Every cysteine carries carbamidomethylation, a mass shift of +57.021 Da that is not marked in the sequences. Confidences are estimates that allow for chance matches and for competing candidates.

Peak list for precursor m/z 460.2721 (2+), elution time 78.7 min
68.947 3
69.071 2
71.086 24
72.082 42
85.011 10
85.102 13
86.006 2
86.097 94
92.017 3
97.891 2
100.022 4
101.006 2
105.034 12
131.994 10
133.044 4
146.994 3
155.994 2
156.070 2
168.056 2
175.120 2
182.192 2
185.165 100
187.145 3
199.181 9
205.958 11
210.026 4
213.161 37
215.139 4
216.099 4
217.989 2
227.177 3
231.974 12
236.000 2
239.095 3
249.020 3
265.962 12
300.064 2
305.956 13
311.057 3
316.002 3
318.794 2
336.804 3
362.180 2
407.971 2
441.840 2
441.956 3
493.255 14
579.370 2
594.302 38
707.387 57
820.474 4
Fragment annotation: a2 at 185.165; L/I immonium at 86.097; y6 at 707.387; V immonium at 72.082; y5 at 594.302; b2 at 213.161; y4 at 493.255; internal II-28 at 199.181; internal TN at 216.099; y7 at 820.474; internal IT at 215.139; internal II at 227.177; internal IT-28 at 187.145; y1 at 175.120
Possible sequences: {"VIITNFGR": 0.98}
Molecular formula: C42H70N12O11
Calculated mass: 918.5287 Da
Matched intensity: 69%
Bonds covered: 5 of 7
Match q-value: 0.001
Residues the ladder does not order: N5-G7

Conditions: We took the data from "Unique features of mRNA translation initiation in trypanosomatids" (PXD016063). Species listed for the study: Leishmania tarentolae and Trypanosoma cruzi strain CL Brener. The protease used was trypsin. Tandem mass spectra were obtained on Q Exactive.